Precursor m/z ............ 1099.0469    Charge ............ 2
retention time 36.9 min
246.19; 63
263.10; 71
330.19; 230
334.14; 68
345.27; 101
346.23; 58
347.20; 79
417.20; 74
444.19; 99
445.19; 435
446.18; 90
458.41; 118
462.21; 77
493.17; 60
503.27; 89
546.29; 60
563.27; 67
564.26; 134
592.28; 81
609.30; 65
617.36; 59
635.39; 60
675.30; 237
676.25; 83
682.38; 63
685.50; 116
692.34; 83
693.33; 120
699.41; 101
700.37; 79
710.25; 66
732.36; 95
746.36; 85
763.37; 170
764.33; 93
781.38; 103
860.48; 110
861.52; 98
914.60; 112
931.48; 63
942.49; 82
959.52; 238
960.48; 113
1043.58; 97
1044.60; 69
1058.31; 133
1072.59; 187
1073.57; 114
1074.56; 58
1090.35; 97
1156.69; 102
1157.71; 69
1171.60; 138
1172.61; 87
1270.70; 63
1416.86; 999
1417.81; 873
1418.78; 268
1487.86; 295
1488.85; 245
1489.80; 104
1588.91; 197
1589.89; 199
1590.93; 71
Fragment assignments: 246.19 y2, 330.19 b3-NH3, 345.27 y3, 347.20 b3, 444.19 b4-H2O, 445.19 b4-NH3, 446.18 b4-NH3 M+1, 458.41 y4, 462.21 b4, 592.28 b5-NH3, 609.30 b5, 682.38 a6, 685.50 y6, 692.34 b6-H2O, 693.33 b6-NH3, 710.25 b6, 763.37 b7-H2O, 781.38 b7, 860.48 b8-H2O, 914.60 y8, 1043.58 y9, 1044.60 y9 M+1, 1090.35 p-H2O(2+), 1156.69 y10, 1157.71 y10 M+1, 1416.86 y12, 1417.81 y12 M+1, 1487.86 y13, 1488.85 y13 M+1, 1588.91 y14, 1589.89 y14 M+1
Rank 1: QAM[Oxidation]DFTAPYLENDQVIVVK
Reliability: 0.99
Elemental formula: C98H153N23O32S
Monoisotopic mass: 2196.0773 Da
Error: +0.9 ppm
Intensity explained: 62%
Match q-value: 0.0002
Neutral mass: 2196.079 Da

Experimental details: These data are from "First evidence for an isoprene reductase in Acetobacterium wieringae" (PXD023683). Sample conditions: organism: enrichment culture (Acetobacterium wieringae and Comamonas sp.); material: cells; medium: H2/bicarbonate minimal medium; treatment: no isoprene; time: 10 days. The proteins underwent trypsin digestion. Data were collected with HCD fragmentation on Orbitrap Fusion Lumos. Fragment m/z values are accurate only to about 0.5.